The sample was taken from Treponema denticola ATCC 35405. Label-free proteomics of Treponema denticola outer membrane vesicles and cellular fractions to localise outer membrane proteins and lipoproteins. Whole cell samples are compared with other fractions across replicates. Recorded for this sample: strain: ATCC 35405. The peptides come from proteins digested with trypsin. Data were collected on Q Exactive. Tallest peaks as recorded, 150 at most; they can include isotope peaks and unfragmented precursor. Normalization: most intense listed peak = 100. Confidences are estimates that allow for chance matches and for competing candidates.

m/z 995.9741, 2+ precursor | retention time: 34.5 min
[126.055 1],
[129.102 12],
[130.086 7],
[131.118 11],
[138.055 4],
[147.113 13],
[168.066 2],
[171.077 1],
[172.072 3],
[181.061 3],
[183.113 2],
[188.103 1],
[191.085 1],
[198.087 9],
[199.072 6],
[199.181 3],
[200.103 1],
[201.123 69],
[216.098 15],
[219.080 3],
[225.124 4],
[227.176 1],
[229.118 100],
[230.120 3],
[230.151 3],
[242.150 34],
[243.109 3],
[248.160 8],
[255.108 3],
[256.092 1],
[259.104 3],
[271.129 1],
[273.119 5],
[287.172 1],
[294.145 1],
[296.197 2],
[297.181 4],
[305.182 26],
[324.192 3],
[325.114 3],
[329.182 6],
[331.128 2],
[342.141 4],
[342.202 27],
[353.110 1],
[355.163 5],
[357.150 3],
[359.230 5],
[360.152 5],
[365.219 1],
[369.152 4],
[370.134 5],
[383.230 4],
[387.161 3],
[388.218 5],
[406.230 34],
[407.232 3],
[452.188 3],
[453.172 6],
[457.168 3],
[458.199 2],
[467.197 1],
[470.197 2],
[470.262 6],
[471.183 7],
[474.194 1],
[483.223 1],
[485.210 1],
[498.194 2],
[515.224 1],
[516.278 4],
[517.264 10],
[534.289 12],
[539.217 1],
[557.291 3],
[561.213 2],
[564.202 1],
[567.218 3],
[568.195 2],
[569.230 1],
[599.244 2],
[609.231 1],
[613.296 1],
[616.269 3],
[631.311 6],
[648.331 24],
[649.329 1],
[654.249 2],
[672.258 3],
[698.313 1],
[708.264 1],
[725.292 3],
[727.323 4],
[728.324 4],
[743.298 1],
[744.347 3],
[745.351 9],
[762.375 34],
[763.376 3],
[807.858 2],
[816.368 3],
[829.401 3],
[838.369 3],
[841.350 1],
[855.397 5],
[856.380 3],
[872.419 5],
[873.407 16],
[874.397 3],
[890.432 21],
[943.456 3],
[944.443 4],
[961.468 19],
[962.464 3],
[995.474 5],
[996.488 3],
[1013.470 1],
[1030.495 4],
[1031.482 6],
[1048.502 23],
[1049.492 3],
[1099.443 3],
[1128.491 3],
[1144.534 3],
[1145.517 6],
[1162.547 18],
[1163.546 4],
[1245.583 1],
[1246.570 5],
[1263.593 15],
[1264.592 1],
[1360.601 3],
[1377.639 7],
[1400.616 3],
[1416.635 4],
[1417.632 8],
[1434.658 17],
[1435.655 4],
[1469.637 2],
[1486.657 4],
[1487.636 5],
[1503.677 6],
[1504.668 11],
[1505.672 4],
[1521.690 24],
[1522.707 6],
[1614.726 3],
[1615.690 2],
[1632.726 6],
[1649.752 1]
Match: DLLQSGNTNSAQNNQTGTK, probability 0.99
PTMs: none
Chemical formula: C78H131N27O34
Explained intensity: 78%
Bond coverage: 17 of 18
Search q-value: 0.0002
Source protein: PBS lyase HEAT-like repeat domain protein (TDE_0437, Q73QK6)
Location: 471-489
Measured neutral mass: 1989.934 Da
Order not shown by the fragments: D1-L2
Peak assignments: {"147.113": "y1", "248.160": "y2", "305.182": "y3", "406.230": "y4", "534.289": "y5", "648.331": "y6", "762.375": "y7", "890.432": "y8", "961.468": "y9", "1048.502": "y10", "1162.547": "y11", "1263.593": "y12", "1377.639": "y13", "1434.658": "y14", "1521.690": "y15", "1649.752": "y16", "229.118": "b2", "342.202": "b3", "470.262": "b4", "557.291": "b5", "829.401": "b8", "943.456": "b9", "129.102": "y1-H2O", "130.086": "y1-NH3", "230.151": "y2-H2O", "287.172": "y3-H2O", "388.218": "y4-H2O", "516.278": "y5-H2O", "517.264": "y5-NH3", "631.311": "y6-NH3", "745.351": "y7-NH3", "872.419": "y8-H2O", "873.407": "y8-NH3", "944.443": "y9-NH3", "1031.482": "y10-NH3", "1144.534": "y11-H2O", "1145.517": "y11-NH3", "1245.583": "y12-H2O", "1246.570": "y12-NH3", "1360.601": "y13-NH3", "1416.635": "y14-H2O", "1417.632": "y14-NH3", "1503.677": "y15-H2O", "1504.668": "y15-NH3", "1632.726": "y16-NH3", "816.368": "y16-H2O 2+", "324.192": "b3-H2O", "201.123": "a2", "172.072": "internal GN", "188.103": "internal QS-CO", "198.087": "internal QS-H2O", "199.181": "internal LL-CO", "200.103": "internal AQ", "216.098": "internal QS", "227.176": "internal LL", "242.150": "internal LQ", "243.109": "internal QN", "255.108": "internal QSG-H2O", "259.104": "internal SGN", "273.119": "internal QSG", "329.182": "internal LQS", "357.150": "internal QNN", "360.152": "internal SGNT", "387.161": "internal QSGN", "458.199": "internal NNQT", "485.210": "internal QNNQ", "230.120": "b2 iso1", "407.232": "y4 iso1", "649.329": "y6 iso1", "763.376": "y7 iso1", "962.464": "y9 iso1", "1163.546": "y11 iso1", "1264.592": "y12 iso1", "1435.655": "y14 iso1", "1505.672": "y15-NH3 iso1"}